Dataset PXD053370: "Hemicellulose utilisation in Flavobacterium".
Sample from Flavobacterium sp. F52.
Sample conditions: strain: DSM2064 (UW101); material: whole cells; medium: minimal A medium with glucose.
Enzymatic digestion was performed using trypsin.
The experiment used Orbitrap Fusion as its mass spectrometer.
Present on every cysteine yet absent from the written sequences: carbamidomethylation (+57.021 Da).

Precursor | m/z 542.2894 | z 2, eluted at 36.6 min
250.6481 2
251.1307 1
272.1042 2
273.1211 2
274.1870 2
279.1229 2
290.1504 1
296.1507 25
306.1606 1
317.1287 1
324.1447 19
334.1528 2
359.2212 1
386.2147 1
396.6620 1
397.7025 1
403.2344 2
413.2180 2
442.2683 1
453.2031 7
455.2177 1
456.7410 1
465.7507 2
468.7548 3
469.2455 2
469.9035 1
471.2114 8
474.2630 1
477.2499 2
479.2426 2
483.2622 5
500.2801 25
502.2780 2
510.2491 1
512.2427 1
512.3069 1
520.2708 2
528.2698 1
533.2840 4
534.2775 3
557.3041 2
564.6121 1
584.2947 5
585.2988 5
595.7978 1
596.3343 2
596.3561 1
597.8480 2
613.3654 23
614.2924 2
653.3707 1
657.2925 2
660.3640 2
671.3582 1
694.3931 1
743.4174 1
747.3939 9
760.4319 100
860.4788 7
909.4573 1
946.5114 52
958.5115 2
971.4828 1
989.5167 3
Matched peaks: 760.4319 (y6), 946.5114 (y7), 296.1507 (a2), 500.2801 (y4), 613.3654 (y5), 324.1447 (b2), 471.2114 (b3), 453.2031 (b3-18), 584.2947 (b4), 533.2840 (precursor-18^2+), 596.3343 (y5-17), 403.2344 (y3), 334.1528 (int(WF)), 250.6481 (y4^2+), 273.1211 (y2-17), 306.1606 (int(WF-28)), 909.4573 (b7)
Possible identities:
- HWFLPLDR (99%)
PTMs: none | Molecular formula: C53H74N14O11 | Theoretical neutral mass: 1082.5661 Da | Precursor mass error: -1.8 ppm | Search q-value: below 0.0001 | From protein: Methionine--tRNA ligase (metG, A0AAC9CZI2) | Residues whose order the peaks leave open: L6-D7